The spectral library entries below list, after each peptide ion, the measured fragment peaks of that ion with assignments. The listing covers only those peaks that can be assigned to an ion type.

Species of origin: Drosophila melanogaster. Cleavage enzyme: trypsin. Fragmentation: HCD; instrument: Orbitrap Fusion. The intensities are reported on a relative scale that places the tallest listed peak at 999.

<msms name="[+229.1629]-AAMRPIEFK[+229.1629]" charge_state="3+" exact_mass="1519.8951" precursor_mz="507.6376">
<ions>
<ion peak_mz="183.149" relInt="314" ion="PI-CO internal"/>
<ion peak_mz="211.144" relInt="78" ion="PI internal"/>
<ion peak_mz="230.170" relInt="808" ion="intact tag"/>
<ion peak_mz="273.212" relInt="98" ion="a1"/>
<ion peak_mz="301.207" relInt="204" ion="b1"/>
<ion peak_mz="330.196" relInt="423" ion="b4 2+"/>
<ion peak_mz="340.186" relInt="80" ion="PIE internal"/>
<ion peak_mz="370.209" relInt="213" ion="b5-NH3 2+"/>
<ion peak_mz="372.243" relInt="532" ion="b2"/>
<ion peak_mz="376.275" relInt="466" ion="y1"/>
<ion peak_mz="499.785" relInt="204" ion="b7 2+"/>
<ion peak_mz="503.284" relInt="388" ion="b3"/>
<ion peak_mz="523.343" relInt="742" ion="y2"/>
<ion peak_mz="610.853" relInt="137" ion="y8 2+"/>
<ion peak_mz="634.375" relInt="170" ion="y3-H2O"/>
<ion peak_mz="642.358" relInt="999" ion="b4-NH3"/>
<ion peak_mz="652.385" relInt="798" ion="y3"/>
<ion peak_mz="765.469" relInt="196" ion="y4"/>
<ion peak_mz="852.495" relInt="88" ion="b6-NH3"/>
<ion peak_mz="862.522" relInt="740" ion="y5"/>
<ion peak_mz="981.537" relInt="85" ion="b7-NH3"/>
</ions>
</msms>
Probability correct: 0.99

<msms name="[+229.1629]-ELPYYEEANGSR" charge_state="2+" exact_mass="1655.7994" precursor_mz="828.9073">
<ions>
<ion peak_mz="136.075" relInt="99" ion="Y immonium"/>
<ion peak_mz="158.092" relInt="79" ion="y1-NH3"/>
<ion peak_mz="175.119" relInt="169" ion="y1"/>
<ion peak_mz="230.170" relInt="414" ion="intact tag"/>
<ion peak_mz="233.128" relInt="88" ion="PY-CO internal"/>
<ion peak_mz="245.124" relInt="53" ion="y2-NH3"/>
<ion peak_mz="261.123" relInt="92" ion="PY internal"/>
<ion peak_mz="293.112" relInt="57" ion="YE internal"/>
<ion peak_mz="319.171" relInt="49" ion="y3"/>
<ion peak_mz="331.217" relInt="400" ion="a1"/>
<ion peak_mz="359.212" relInt="999" ion="b1"/>
<ion peak_mz="416.188" relInt="87" ion="y4-NH3"/>
<ion peak_mz="424.185" relInt="72" ion="PYY internal"/>
<ion peak_mz="444.301" relInt="198" ion="a2"/>
<ion peak_mz="472.295" relInt="433" ion="b2"/>
<ion peak_mz="504.251" relInt="222" ion="y5"/>
<ion peak_mz="553.228" relInt="81" ion="PYYE internal"/>
<ion peak_mz="569.348" relInt="54" ion="b3"/>
<ion peak_mz="633.293" relInt="166" ion="y6"/>
<ion peak_mz="682.270" relInt="65" ion="PYYEE internal"/>
<ion peak_mz="704.416" relInt="65" ion="a4"/>
<ion peak_mz="732.411" relInt="245" ion="b4"/>
<ion peak_mz="762.336" relInt="64" ion="y7"/>
<ion peak_mz="867.479" relInt="53" ion="a5"/>
<ion peak_mz="895.474" relInt="111" ion="b5"/>
<ion peak_mz="925.399" relInt="115" ion="y8"/>
<ion peak_mz="1024.516" relInt="107" ion="b6"/>
<ion peak_mz="1088.461" relInt="103" ion="y9"/>
<ion peak_mz="1153.558" relInt="72" ion="b7"/>
<ion peak_mz="1168.489" relInt="54" ion="y10-NH3"/>
<ion peak_mz="1185.513" relInt="593" ion="y10"/>
<ion peak_mz="1298.598" relInt="179" ion="y11"/>
</ions>
</msms>
Probability correct: 0.99

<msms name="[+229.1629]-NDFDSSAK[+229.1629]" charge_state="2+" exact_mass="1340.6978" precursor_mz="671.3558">
<ions>
<ion peak_mz="230.170" relInt="999" ion="intact tag"/>
<ion peak_mz="316.218" relInt="111" ion="a1"/>
<ion peak_mz="344.213" relInt="257" ion="b1"/>
<ion peak_mz="376.276" relInt="385" ion="y1"/>
<ion peak_mz="447.313" relInt="206" ion="y2"/>
<ion peak_mz="459.240" relInt="834" ion="b2"/>
<ion peak_mz="534.345" relInt="178" ion="y3"/>
<ion peak_mz="578.314" relInt="54" ion="a3"/>
<ion peak_mz="606.309" relInt="123" ion="b3"/>
<ion peak_mz="621.377" relInt="689" ion="y4"/>
<ion peak_mz="662.352" relInt="114" ion="precursor-H2O 2+"/>
<ion peak_mz="662.845" relInt="170" ion="precursor-NH3 2+"/>
<ion peak_mz="704.309" relInt="37" ion="b4-NH3"/>
<ion peak_mz="721.336" relInt="726" ion="b4"/>
<ion peak_mz="736.404" relInt="177" ion="y5"/>
<ion peak_mz="808.369" relInt="131" ion="b5"/>
<ion peak_mz="867.406" relInt="67" ion="a6"/>
<ion peak_mz="877.390" relInt="61" ion="b6-H2O"/>
<ion peak_mz="883.473" relInt="296" ion="y6"/>
<ion peak_mz="895.401" relInt="136" ion="b6"/>
<ion peak_mz="938.443" relInt="44" ion="a7"/>
<ion peak_mz="948.427" relInt="34" ion="b7-H2O"/>
<ion peak_mz="966.438" relInt="96" ion="b7"/>
<ion peak_mz="998.500" relInt="102" ion="y7"/>
</ions>
</msms>
Probability correct: 0.99

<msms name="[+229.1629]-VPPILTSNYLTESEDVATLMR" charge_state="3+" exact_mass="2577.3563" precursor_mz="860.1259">
<ions>
<ion peak_mz="136.075" relInt="308" ion="Y immonium"/>
<ion peak_mz="175.119" relInt="213" ion="y1"/>
<ion peak_mz="215.138" relInt="107" ion="LT internal"/>
<ion peak_mz="230.169" relInt="376" ion="intact tag"/>
<ion peak_mz="289.132" relInt="79" ion="y2-NH3"/>
<ion peak_mz="301.242" relInt="134" ion="a1"/>
<ion peak_mz="329.237" relInt="667" ion="b1"/>
<ion peak_mz="419.242" relInt="106" ion="y3"/>
<ion peak_mz="421.280" relInt="138" ion="PPIL internal"/>
<ion peak_mz="426.289" relInt="98" ion="b2"/>
<ion peak_mz="520.289" relInt="138" ion="y4"/>
<ion peak_mz="591.326" relInt="248" ion="y5"/>
<ion peak_mz="608.431" relInt="92" ion="a4"/>
<ion peak_mz="636.426" relInt="999" ion="b4"/>
<ion peak_mz="690.394" relInt="321" ion="y6"/>
<ion peak_mz="749.510" relInt="548" ion="b5"/>
<ion peak_mz="805.422" relInt="224" ion="y7"/>
<ion peak_mz="850.559" relInt="119" ion="b6"/>
<ion peak_mz="919.580" relInt="96" ion="b7-H2O"/>
<ion peak_mz="934.463" relInt="89" ion="y8"/>
<ion peak_mz="1021.496" relInt="365" ion="y9"/>
<ion peak_mz="1051.632" relInt="228" ion="b8"/>
<ion peak_mz="1132.524" relInt="80" ion="y10-H2O"/>
<ion peak_mz="1150.536" relInt="202" ion="y10"/>
<ion peak_mz="1251.583" relInt="456" ion="y11"/>
<ion peak_mz="1364.670" relInt="143" ion="y12"/>
</ions>
</msms>
Probability correct: 0.99

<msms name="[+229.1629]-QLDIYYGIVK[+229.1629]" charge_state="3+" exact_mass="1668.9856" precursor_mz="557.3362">
<ions>
<ion peak_mz="136.075" relInt="999" ion="Y immonium"/>
<ion peak_mz="143.118" relInt="72" ion="GI-CO internal"/>
<ion peak_mz="171.112" relInt="21" ion="GI internal"/>
<ion peak_mz="193.097" relInt="16" ion="YG-CO internal"/>
<ion peak_mz="221.092" relInt="42" ion="YG internal"/>
<ion peak_mz="230.170" relInt="191" ion="intact tag"/>
<ion peak_mz="299.138" relInt="46" ion="YY-CO internal"/>
<ion peak_mz="327.133" relInt="17" ion="YY internal"/>
<ion peak_mz="330.233" relInt="38" ion="a1"/>
<ion peak_mz="334.175" relInt="15" ion="YGI internal"/>
<ion peak_mz="358.228" relInt="122" ion="b1"/>
<ion peak_mz="376.275" relInt="649" ion="y1"/>
<ion peak_mz="384.154" relInt="21" ion="YYG internal"/>
<ion peak_mz="471.312" relInt="82" ion="b2"/>
<ion peak_mz="475.343" relInt="813" ion="y2"/>
<ion peak_mz="586.339" relInt="935" ion="b3"/>
<ion peak_mz="588.427" relInt="123" ion="y3"/>
<ion peak_mz="645.448" relInt="428" ion="y4"/>
<ion peak_mz="671.428" relInt="73" ion="a4"/>
<ion peak_mz="699.422" relInt="686" ion="b4"/>
<ion peak_mz="808.511" relInt="110" ion="y5"/>
<ion peak_mz="834.490" relInt="73" ion="a5"/>
<ion peak_mz="862.486" relInt="406" ion="b5"/>
<ion peak_mz="997.552" relInt="20" ion="a6"/>
<ion peak_mz="1025.547" relInt="46" ion="b6"/>
<ion peak_mz="1026.551" relInt="48" ion="b6 13C"/>
<ion peak_mz="1082.569" relInt="135" ion="b7"/>
<ion peak_mz="1083.573" relInt="176" ion="b7 13C"/>
</ions>
</msms>
Probability correct: 0.99